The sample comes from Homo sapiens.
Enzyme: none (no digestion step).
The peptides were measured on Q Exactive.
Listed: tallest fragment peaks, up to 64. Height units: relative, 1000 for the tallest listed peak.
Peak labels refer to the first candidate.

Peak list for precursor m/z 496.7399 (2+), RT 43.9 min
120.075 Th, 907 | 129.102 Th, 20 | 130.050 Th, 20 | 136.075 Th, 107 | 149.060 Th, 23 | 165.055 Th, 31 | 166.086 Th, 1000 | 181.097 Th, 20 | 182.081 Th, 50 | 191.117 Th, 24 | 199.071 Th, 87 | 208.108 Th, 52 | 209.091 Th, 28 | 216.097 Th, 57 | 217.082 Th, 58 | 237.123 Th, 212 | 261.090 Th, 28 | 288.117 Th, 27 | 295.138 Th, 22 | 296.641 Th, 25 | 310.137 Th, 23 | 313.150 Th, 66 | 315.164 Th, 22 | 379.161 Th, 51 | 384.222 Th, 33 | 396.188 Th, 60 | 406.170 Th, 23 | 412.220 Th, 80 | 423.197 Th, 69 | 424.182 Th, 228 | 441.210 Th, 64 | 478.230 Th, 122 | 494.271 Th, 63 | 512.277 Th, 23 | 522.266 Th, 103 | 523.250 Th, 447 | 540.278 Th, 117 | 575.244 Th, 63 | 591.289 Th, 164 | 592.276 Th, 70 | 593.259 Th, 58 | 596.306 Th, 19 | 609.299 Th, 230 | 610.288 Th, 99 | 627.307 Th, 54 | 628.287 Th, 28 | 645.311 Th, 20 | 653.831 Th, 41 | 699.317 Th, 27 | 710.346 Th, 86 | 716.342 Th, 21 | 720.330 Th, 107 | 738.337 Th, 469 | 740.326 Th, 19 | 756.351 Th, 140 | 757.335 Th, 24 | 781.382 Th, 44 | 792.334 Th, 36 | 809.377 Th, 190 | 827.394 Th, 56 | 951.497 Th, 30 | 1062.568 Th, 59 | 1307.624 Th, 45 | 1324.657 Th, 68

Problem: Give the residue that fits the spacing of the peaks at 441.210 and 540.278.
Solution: The two peaks differ by 99.068; this matches valine (V), residue mass 99.068.

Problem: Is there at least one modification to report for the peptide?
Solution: No modification to report.

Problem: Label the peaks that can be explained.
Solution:
y1 +F 166.086
y2 +A 237.123
b4 441.210
b5 +V 540.278
b6 +S 627.307
b7 +E 756.351
b8 +A 827.394
b2-H2O 208.108
b2-NH3 209.091
b3-NH3 310.137
b4-H2O 423.197
b4-NH3 424.182
b5-H2O 522.266
b5-NH3 523.250
b6-H2O 609.299
b6-NH3 610.288
b7-H2O 738.337
b8-H2O 809.377
internal SE-H2O 199.071
internal TN 216.097
internal SE 217.082
internal SEA 288.117
internal PTN-H2O 295.138
internal PTN 313.150
internal TNV 315.164
internal PTNV 412.220

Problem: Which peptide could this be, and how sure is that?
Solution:
- QPTNVSEAF: 99%

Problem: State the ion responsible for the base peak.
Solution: The identity of the m/z 166.086 peak is y1: the last residue (F), charge 1+.

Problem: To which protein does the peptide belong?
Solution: Zinc finger and BTB domain-containing protein 34 (ZBTB34, Q8NCN2), residues 291 to 299.

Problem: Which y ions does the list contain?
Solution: y1 and y2.